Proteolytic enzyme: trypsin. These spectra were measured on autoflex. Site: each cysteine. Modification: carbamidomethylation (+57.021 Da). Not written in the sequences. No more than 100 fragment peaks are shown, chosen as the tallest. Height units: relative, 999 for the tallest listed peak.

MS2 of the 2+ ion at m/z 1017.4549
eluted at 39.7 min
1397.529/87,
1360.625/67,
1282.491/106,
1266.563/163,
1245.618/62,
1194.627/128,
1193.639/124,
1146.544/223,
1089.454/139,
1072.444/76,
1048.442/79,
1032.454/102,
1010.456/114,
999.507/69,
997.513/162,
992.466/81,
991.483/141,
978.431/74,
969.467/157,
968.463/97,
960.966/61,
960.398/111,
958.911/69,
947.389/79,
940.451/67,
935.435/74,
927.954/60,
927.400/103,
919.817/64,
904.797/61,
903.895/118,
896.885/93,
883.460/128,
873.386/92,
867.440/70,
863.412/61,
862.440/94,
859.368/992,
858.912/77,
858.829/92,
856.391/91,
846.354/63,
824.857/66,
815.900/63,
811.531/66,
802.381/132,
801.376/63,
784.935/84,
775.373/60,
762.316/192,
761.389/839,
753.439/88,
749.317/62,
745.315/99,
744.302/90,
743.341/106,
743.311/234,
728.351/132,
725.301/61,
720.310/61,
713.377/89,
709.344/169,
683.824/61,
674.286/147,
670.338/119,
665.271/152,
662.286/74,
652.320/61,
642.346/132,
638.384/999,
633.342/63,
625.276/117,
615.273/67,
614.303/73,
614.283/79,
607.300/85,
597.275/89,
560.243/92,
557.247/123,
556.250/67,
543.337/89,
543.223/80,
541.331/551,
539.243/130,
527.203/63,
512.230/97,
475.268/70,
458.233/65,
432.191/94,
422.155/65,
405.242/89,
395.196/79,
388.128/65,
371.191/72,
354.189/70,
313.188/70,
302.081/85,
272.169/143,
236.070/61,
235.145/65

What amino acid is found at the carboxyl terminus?
K, lysine.

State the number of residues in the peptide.
It has 18 residues.

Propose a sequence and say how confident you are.
M[Oxidation]GNLQNS[Phospho]PVNMNPPPLSK [0.99]

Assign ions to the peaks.
302.081 b3-NH3; 432.191 b4; 541.331 y5; 543.223 b5-NH3; 556.250 PVNMN internal; 560.243 b5; 638.384 y6; 674.286 b6; 743.311 b7-H3PO4; 883.460 y8; 935.435 y17-NH3(2+); 968.463 prec-H3PO4(2+); 997.513 y9; 1193.639 y11; 1282.491 b11; 1360.625 y12

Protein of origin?
Nuclear receptor coactivator 2 (NCOA2, Q15596), residues 559 to 576.

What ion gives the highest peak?
The ion y6 accounts for m/z 638.384: the last 6 residues (PPPLSK), charge 1+.

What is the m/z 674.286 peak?
The signal at m/z 674.286 is annotated b6: the first 6 residues (MGNLQN), charge 1+.

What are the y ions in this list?
y5, y6, y8, y9, y11 and y12.